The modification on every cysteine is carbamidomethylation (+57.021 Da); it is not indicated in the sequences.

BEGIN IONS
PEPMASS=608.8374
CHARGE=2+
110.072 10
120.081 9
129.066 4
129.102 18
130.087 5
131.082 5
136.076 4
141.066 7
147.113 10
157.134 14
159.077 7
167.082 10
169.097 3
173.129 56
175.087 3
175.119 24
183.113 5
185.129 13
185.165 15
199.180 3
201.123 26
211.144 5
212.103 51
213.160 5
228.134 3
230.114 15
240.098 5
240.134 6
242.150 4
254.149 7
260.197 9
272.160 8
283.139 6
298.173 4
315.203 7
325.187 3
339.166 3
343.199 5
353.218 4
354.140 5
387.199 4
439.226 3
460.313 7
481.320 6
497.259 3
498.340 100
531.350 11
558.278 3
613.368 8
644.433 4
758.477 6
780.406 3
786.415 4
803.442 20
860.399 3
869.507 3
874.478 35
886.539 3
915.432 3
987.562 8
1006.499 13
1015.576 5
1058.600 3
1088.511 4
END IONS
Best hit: ASALAW(kyn)DPLLR, 90%
Mods: oxidation to kynurenine on W6; Monoisotopic mass: 1215.6612 Da; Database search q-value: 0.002; Precursor neutral mass: 1215.660 Da
Assigned peaks: 131.082 a2, 141.066 b2-18, 157.134 internal AL-28, 159.077 b2, 175.119 y1, 185.129 internal AL, 211.144 internal PL, 212.103 b3-18, 230.114 b3, 254.149 internal SAL-18, 272.160 internal SAL, 315.203 a4, 325.187 b4-18, 343.199 b4, 498.340 y4, 613.368 y5, 786.415 y6-17, 803.442 y6, 874.478 y7, 987.562 y8, 1058.600 y9

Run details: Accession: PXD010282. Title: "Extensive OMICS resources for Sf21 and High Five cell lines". The study covers Spodoptera frugiperda and Trichoplusia ni. Conditions of this sample: strain: Sf21; material: cells; extract: tryptic peptides, high pH reversed-phase prefractionated; method: MaxQuant Andromeda peak list, HCD FTMS. The proteins had been digested by trypsin. Peaks come from MaxQuant's processed lists, in which most multiply charged fragments are given as 1+.